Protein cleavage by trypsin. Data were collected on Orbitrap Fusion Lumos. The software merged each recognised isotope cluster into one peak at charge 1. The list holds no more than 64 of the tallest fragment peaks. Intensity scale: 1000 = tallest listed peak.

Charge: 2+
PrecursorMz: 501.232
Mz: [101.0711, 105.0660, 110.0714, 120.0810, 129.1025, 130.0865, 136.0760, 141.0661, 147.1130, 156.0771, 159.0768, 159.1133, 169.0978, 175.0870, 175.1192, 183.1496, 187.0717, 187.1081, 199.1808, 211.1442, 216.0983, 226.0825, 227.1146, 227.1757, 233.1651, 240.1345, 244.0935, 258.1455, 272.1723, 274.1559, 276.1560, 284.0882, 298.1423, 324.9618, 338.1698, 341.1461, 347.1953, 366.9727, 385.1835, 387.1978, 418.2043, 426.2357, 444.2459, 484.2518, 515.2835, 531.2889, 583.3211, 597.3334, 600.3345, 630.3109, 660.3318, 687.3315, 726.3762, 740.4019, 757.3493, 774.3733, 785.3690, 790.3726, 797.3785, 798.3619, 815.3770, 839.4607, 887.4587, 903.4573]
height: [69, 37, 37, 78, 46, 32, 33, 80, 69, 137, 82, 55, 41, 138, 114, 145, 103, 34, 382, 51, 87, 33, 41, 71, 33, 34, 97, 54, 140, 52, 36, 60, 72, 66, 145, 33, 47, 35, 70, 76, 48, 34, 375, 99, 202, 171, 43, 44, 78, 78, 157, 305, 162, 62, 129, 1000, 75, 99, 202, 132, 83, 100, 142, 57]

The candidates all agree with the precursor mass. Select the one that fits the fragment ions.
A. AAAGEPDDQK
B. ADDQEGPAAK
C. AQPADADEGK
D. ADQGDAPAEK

Select D (ADQGDAPAEK).

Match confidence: 0.99
Peak annotations:
101.0711 immonium Q
129.1025 y1-H2O
130.0865 y1-NH3
147.1130 y1
159.0768 a2
187.0717 b2
240.1345 internal-APA
244.0935 internal-GDA
258.1455 y5²⁺
276.1560 y2
298.1423 internal-PAE
341.1461 internal-GDAP
347.1953 y3
426.2357 y4-H2O
444.2459 y4
515.2835 y5
630.3109 y6
687.3315 y7
797.3785 y8-H2O
798.3619 y8-NH3